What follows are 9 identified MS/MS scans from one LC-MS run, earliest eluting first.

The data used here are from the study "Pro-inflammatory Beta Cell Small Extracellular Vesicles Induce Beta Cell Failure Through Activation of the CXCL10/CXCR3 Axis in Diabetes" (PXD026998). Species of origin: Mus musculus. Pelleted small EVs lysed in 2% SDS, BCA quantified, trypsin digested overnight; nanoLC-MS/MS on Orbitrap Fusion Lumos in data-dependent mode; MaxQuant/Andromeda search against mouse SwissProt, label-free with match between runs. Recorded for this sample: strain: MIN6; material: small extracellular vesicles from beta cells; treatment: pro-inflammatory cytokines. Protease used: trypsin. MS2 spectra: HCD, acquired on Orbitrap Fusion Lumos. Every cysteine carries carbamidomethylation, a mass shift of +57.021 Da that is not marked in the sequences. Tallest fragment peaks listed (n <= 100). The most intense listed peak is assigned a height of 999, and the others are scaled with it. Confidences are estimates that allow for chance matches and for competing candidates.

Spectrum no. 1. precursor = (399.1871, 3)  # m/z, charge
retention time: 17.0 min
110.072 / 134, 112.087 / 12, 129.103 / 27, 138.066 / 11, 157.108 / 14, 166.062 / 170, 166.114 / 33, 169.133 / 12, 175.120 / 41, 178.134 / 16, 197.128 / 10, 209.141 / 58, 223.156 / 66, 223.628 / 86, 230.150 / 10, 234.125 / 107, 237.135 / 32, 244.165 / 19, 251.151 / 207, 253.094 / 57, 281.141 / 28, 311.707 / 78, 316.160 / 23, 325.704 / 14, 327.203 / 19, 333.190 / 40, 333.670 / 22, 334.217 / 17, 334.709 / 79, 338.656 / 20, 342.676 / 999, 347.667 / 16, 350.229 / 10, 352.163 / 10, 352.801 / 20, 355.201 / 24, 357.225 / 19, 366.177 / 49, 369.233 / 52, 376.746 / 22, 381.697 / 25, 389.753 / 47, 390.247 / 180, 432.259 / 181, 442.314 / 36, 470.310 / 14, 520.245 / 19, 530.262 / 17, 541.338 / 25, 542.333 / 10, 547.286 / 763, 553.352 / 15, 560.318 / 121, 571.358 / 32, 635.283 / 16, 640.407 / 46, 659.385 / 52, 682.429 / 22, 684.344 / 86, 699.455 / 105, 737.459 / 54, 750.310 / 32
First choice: TRFDDDDRR
Match confidence: 0.90
Fragment assignments:
- immonium R-NH3, 112.087
- y1-H2O, 157.108
- y2++, 166.114
- y1, 175.120
- y3++, 223.628
- y4++, 281.141
- y5++, 338.656
- b5, 635.283
- b6, 750.310
Probably co-isolated: IHDVTGR [z=2] - b2 251.151, y3 333.190, b3 366.177, y4 432.259, y5 547.286, y6 684.344

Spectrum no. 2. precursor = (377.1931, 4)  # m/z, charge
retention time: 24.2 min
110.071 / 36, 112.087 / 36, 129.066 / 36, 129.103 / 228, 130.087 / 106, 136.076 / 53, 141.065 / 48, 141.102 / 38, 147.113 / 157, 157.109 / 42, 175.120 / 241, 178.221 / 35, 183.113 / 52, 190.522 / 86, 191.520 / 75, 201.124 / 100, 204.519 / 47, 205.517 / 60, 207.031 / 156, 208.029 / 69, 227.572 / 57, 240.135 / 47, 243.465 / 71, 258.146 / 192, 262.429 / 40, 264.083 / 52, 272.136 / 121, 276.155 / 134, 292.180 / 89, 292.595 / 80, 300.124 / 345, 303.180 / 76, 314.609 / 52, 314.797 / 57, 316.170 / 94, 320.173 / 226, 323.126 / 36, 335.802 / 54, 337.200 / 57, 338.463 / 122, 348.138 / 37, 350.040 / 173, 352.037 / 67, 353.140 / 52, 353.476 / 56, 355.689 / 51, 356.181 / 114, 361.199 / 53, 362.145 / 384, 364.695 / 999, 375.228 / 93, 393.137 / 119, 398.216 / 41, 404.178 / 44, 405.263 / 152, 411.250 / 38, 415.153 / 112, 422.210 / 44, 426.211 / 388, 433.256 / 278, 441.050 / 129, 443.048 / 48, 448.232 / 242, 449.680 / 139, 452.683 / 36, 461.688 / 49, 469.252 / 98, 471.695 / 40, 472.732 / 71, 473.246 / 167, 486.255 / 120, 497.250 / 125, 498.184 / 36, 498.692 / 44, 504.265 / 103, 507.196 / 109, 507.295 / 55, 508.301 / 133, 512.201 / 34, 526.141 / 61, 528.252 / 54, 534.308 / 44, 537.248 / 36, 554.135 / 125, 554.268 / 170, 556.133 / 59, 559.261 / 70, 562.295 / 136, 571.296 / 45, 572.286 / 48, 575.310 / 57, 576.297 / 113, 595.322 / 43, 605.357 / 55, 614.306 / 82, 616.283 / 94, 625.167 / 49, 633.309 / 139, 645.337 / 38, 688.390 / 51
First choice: RYIETDPANRDR
Match confidence: 0.99
Fragment assignments:
- immonium R-NH3, 112.087
- immonium Y, 136.076
- y1-H2O, 157.109
- y1, 175.120
- y6+++, 243.465
- y2-H2O, 272.136
- a2, 292.180
- y5++, 316.170
- b2, 320.173
- y6-H2O++, 355.689
- y6-NH3++, 356.181
- y6++, 364.695
- a3, 405.263
- y7++, 422.210
- b3, 433.256
- y8++, 472.732
- y9-H2O++, 528.252
- a4, 534.308
- y9++, 537.248
- int PANRD, 554.268
- b4, 562.295
- y5-NH3, 614.306
- b5-H2O, 645.337

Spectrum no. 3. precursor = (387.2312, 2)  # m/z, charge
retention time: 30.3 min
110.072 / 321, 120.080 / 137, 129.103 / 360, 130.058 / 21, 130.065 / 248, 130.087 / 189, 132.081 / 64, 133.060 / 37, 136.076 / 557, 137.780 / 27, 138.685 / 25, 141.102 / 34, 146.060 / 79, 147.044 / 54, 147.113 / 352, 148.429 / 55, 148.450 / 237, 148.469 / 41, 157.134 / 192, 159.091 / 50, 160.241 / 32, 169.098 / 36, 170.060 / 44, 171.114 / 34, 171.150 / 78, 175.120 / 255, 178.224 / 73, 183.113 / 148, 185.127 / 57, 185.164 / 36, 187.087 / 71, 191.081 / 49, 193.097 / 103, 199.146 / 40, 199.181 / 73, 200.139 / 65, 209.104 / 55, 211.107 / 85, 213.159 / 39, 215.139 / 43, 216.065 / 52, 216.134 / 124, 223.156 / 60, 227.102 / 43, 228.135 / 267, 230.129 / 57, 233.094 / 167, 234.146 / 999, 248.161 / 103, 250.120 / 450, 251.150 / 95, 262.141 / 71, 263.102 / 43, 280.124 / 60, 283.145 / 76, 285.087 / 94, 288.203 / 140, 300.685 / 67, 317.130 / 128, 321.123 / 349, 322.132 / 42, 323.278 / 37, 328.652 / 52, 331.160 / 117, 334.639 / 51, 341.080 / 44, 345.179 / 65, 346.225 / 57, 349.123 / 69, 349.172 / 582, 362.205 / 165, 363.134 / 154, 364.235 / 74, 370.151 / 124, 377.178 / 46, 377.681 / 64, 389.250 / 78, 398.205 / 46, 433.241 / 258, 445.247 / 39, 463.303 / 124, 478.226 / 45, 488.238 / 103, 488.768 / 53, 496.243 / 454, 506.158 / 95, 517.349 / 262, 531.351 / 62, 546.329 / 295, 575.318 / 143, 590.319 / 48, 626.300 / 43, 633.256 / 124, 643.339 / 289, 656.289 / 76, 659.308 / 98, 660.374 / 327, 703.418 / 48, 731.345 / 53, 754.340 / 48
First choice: LNLANTK
Match confidence: 0.99
Fragment assignments:
- y1-H2O, 129.103
- y1-NH3, 130.087
- y1, 147.113
- a2, 200.139
- b2-NH3, 211.107
- b2, 228.135
- y2, 248.161
- y3-NH3, 345.179
- y3, 362.205
- y4, 433.241
- y5, 546.329
- y6-NH3, 643.339
- y6, 660.374

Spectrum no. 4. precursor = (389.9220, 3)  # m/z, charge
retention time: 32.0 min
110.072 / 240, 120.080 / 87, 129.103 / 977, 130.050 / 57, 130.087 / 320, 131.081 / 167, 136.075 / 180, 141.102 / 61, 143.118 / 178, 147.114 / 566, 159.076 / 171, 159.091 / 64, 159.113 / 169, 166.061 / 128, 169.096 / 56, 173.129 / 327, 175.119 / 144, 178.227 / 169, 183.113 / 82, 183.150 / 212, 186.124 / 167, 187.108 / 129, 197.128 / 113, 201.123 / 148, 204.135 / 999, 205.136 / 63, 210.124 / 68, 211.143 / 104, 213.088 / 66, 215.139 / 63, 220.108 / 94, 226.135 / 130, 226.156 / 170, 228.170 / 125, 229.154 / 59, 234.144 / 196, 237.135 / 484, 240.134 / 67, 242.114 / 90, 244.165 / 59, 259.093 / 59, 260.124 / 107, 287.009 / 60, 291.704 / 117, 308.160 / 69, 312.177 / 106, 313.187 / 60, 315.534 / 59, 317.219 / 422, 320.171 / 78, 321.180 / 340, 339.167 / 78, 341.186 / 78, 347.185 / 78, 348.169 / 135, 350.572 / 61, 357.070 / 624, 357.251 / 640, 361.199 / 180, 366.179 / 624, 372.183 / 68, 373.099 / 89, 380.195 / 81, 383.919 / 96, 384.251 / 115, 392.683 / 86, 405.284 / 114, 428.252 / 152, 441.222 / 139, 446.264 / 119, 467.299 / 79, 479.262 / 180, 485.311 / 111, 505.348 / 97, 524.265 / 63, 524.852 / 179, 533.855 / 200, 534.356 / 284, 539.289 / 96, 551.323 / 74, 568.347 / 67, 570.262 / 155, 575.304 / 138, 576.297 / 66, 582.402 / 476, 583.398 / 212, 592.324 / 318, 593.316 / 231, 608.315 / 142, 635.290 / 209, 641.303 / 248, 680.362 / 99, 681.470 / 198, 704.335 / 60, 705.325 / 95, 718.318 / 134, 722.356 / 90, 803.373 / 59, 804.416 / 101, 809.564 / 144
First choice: TGTVKVPKPIK
Match confidence: 0.99
Fragment assignments:
- y1-H2O, 129.103
- y1-NH3, 130.087
- a2, 131.081
- y1, 147.114
- b2, 159.076
- b3-H2O, 242.114
- b3, 260.124
- y5++, 291.704
- b4-H2O, 341.186
- y3, 357.251
- parent-H2O+++, 383.919
- parent-NH3+++, 384.251
- y7++, 405.284
- y9++, 505.348
- y10-H2O++, 524.852
- y10++, 533.855
- b6-H2O, 568.347
- y5, 582.402
- y6, 681.470
- y7, 809.564

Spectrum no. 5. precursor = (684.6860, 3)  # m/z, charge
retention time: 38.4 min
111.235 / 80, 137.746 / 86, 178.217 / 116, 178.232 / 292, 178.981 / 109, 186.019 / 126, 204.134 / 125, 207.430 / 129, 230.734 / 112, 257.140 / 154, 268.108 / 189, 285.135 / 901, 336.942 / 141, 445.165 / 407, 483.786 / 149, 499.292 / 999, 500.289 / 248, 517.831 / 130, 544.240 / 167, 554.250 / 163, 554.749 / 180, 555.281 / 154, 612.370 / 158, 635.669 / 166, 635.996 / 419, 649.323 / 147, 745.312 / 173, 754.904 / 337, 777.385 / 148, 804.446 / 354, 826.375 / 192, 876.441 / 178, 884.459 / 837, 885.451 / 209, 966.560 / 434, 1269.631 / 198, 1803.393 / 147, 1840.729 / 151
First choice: FHCVGGSVQNPEKIPPTGK
Match confidence: 0.90
Fragment assignments:
- y2, 204.134
- a2, 257.140
- b2, 285.135
- b3, 445.165
- y9++, 483.786
- y5, 499.292
- b4, 544.240
- y6, 612.370
- b7, 745.312
- y15++, 754.904
- b14++, 777.385
- y16++, 804.446
- b8-H2O, 826.375
- y17++, 884.459
- y9, 966.560

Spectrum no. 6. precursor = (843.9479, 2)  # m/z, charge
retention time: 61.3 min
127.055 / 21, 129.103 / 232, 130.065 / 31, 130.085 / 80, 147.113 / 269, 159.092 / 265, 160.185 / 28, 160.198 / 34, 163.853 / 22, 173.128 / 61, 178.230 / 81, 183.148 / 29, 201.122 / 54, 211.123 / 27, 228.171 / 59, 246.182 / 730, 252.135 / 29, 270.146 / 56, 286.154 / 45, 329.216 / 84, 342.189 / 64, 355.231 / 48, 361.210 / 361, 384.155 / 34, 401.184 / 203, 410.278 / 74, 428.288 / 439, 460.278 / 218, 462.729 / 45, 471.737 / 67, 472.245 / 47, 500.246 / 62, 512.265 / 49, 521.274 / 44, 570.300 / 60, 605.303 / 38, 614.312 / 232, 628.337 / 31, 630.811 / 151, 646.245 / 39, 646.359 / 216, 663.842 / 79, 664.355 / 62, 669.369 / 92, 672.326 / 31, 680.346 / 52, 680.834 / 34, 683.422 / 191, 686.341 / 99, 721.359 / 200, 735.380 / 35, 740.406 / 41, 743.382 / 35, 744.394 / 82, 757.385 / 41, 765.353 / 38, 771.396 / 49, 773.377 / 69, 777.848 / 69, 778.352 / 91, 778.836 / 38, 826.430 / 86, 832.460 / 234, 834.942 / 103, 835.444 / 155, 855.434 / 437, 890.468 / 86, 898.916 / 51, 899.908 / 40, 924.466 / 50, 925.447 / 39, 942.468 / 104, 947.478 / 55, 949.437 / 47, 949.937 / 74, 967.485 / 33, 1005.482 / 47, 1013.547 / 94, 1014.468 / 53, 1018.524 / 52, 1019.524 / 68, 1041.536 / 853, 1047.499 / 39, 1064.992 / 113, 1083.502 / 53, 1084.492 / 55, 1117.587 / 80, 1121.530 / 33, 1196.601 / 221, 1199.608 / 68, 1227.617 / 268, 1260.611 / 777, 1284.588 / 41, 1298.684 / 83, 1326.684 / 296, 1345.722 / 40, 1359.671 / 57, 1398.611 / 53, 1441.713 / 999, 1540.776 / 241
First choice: GQREVVADSVWVDVK
Match confidence: 0.99
Fragment assignments:
- y1-H2O, 129.103
- y1-NH3, 130.085
- y1, 147.113
- immonium W, 159.092
- y2-H2O, 228.171
- y2, 246.182
- int RE, 286.154
- b3, 342.189
- y3, 361.210
- int WVD, 401.184
- y4, 460.278
- b9-H2O++, 462.729
- b9++, 471.737
- b10-H2O++, 512.265
- b10++, 521.274
- b5, 570.300
- b11-H2O++, 605.303
- b11++, 614.312
- y5, 646.359
- b12++, 663.842
- y12-H2O++, 664.355
- b6, 669.369
- b13++, 721.359
- b7, 740.406
- y7, 832.460
- parent-H2O++, 834.942
- parent-H2O++ 13C, 835.444
- b8, 855.434
- b9-NH3, 925.447
- b9, 942.468
- y8, 947.478
- a10, 1013.547
- y9, 1018.524
- b10, 1041.536
- y10, 1117.587
- b11, 1227.617
- a12, 1298.684
- b12, 1326.684
- b13, 1441.713
- b14, 1540.776

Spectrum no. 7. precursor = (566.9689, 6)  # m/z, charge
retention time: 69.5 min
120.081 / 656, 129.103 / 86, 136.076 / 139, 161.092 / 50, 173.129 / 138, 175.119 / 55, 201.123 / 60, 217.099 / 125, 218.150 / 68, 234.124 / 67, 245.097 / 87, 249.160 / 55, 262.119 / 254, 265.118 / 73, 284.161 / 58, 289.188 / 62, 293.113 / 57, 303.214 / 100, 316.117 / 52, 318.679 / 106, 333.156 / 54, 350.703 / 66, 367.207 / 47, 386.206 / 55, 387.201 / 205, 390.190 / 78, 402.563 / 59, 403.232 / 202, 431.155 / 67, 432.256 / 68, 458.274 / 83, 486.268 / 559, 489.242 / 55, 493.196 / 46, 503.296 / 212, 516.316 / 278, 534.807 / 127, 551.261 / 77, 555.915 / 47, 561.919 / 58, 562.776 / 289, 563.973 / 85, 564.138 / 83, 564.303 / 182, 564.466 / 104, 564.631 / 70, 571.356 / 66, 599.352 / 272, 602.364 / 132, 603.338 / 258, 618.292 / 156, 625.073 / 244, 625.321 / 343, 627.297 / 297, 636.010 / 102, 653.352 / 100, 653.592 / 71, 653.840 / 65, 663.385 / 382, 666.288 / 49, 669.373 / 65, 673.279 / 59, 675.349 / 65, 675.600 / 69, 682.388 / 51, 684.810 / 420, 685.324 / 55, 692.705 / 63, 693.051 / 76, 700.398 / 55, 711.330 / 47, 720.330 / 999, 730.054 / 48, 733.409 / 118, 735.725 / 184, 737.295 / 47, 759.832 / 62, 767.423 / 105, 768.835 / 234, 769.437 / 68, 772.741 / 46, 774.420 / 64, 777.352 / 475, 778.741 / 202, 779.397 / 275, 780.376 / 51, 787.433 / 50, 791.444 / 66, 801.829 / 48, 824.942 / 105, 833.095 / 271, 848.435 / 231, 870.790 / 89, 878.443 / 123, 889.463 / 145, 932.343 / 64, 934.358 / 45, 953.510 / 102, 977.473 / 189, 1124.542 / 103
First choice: RTEVLTSLYEEAVKEDNTIHWTRPQKPR
Match confidence: 0.99
Fragment assignments:
- immonium Y, 136.076
- y1, 175.119
- b6++, 350.703
- b3, 387.201
- y9+++, 402.563
- a4, 458.274
- b4, 486.268
- int YEEA, 493.196
- y8++, 534.807
- parent-H2O^6, 563.973
- parent-NH3^6, 564.138
- parent-NH3^6 13C, 564.303
- parent-NH3^6 13C2, 564.466
- parent-NH3^6 13C3, 564.631
- a5, 571.356
- b5, 599.352
- y9++, 603.338
- y15+++, 636.010
- b6-H2O, 682.388
- y17+++, 692.705
- b6, 700.398
- y18+++, 735.725
- y12++, 767.423
- y19+++, 778.741
- b7, 787.433
- y13++, 824.942
- y20+++, 833.095
- y21+++, 870.790
- y14++, 889.463
- y15++, 953.510

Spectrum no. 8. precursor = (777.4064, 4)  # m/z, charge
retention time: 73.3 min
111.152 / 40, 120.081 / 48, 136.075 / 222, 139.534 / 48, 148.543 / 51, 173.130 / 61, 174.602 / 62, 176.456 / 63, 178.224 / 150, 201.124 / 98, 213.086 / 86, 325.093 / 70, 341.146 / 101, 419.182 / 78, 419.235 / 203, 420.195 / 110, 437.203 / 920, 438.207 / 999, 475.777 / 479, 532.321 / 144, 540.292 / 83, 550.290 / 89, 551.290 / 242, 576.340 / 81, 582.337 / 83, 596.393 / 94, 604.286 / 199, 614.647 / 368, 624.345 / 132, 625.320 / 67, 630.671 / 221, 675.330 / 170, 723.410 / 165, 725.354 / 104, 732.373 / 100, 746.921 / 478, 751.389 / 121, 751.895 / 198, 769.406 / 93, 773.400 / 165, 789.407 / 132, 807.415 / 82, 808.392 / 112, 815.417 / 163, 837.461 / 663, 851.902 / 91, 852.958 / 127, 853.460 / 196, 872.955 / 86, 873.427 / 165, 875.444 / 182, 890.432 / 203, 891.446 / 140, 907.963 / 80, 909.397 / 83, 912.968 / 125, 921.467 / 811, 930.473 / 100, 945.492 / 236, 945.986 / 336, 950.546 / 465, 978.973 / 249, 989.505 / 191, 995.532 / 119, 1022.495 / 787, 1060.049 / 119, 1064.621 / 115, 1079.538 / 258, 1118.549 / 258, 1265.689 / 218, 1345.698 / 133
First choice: RPQELVNLLSDPDQGVEVTGHFETAKAR
Match confidence: 0.90
Fragment assignments:
- immonium F, 120.081
- int LS-CO, 173.130
- int LS, 201.124
- int DP, 213.086
- int PDQ, 341.146
- b7++, 419.235
- b8++, 475.777
- b9++, 532.321
- y10-H2O++, 550.290
- y17+++, 614.647
- b5, 624.345
- b6, 723.410
- y14++, 751.389
- y14++ 13C, 751.895
- y15++, 815.417
- b7, 837.461
- b16-NH3++, 872.955
- y17++, 921.467
- b17++, 945.986
- b8, 950.546
- y18++, 978.973
- b18++, 995.532
- y19++, 1022.495
- b11, 1265.689
- y12, 1345.698

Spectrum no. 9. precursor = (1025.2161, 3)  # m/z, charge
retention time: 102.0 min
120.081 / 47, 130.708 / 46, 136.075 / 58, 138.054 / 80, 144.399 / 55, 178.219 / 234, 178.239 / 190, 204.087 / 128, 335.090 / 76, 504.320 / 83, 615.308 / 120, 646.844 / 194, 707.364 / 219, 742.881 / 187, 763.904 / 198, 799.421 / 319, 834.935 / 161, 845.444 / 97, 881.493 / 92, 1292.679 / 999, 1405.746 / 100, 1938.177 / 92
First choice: LAPSRQDIFQEQLAAIPEFMNLGPLFK
Match confidence: 0.90
Fragment assignments:
- immonium F, 120.081
- y4, 504.320
- y11++, 646.844
- b12++, 707.364
- b13++, 763.904
- b14++, 799.421
- b15++, 834.935
- b8, 881.493
- y11, 1292.679
- y12, 1405.746